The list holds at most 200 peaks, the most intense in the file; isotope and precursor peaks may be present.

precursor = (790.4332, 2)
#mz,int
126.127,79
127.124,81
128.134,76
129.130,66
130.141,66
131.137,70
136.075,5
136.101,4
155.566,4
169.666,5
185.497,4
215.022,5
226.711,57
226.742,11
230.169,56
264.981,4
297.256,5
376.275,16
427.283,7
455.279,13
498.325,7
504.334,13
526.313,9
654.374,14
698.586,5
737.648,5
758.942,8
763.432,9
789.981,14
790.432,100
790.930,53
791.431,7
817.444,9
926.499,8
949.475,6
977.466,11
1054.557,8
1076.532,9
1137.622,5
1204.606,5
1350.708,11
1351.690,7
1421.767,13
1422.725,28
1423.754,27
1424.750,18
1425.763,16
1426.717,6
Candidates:
* (tmt)-PGAAQYC(cam)VQK(tmt), confident
Calculated monoisotopic mass: 1578.8594 Da
Error: -4.8 ppm
Matched intensity: 75%
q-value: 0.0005
Measured neutral mass: 1578.852 Da
Order not fixed by the main ion series: P1-A3
Fragment ions: 376.275 -> y1 +K(tmt) | 504.334 -> y2 +Q | 763.432 -> y4 +C(cam)V | 926.499 -> y5 +Y | 1054.557 -> y6 +Q | 455.279 -> b3 +(tmt)-PGA | 526.313 -> b4 +A | 654.374 -> b5 +Q | 817.444 -> b6 +Y | 977.466 -> b7 +C(cam) | 1076.532 -> b8 +V | 1204.606 -> b9 +Q | 427.283 -> a3 | 498.325 -> a4 | 949.475 -> a7 | 790.432 -> parent 2+ | 136.075 -> imm Y | 230.169 -> tag ion | 126.127 -> reporter | 127.124 -> reporter | 128.134 -> reporter | 129.130 -> reporter | 130.141 -> reporter | 131.137 -> reporter | 790.930 -> parent 2+ iso1 | 791.431 -> parent 2+ iso2

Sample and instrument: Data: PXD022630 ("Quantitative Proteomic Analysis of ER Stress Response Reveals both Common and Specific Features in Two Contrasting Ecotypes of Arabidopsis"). organism=Arabidopsis thaliana. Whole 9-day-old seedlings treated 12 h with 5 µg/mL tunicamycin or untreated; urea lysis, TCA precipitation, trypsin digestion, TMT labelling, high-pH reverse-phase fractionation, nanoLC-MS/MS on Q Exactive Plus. The enzyme used for digestion was trypsin. Fragmentation method: HCD.